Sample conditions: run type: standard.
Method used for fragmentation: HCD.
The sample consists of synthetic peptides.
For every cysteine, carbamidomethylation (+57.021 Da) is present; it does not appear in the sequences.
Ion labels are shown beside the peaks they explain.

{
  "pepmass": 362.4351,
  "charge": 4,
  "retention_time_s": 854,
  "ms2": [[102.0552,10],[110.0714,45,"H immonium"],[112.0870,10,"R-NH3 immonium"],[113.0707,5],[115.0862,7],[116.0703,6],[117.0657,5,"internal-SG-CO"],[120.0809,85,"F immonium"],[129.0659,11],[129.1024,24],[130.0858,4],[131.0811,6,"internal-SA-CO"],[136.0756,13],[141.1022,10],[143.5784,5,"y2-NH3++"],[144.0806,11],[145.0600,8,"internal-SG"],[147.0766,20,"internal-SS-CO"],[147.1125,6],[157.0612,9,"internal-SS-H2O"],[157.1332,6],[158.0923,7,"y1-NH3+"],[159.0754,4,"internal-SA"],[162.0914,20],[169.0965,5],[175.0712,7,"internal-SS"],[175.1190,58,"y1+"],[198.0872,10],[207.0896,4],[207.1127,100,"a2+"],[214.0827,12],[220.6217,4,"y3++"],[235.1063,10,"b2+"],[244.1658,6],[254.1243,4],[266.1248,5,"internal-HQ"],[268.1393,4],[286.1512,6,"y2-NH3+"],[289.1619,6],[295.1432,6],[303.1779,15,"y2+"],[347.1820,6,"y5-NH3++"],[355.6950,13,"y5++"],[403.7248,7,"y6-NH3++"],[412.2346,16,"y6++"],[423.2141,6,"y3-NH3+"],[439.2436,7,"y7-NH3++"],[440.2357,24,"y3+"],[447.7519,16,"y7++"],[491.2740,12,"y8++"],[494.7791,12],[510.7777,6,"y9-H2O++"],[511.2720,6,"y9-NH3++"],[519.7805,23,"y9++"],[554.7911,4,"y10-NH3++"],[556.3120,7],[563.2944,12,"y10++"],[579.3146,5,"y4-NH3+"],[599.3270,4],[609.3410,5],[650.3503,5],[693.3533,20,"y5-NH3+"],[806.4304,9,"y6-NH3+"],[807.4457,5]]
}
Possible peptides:
#1 SFSSGSALNRHQR | 0.99
Mods: none
Calculated mass: 1445.7124 Da
Order not shown by the fragments: S1-F2, N9-R10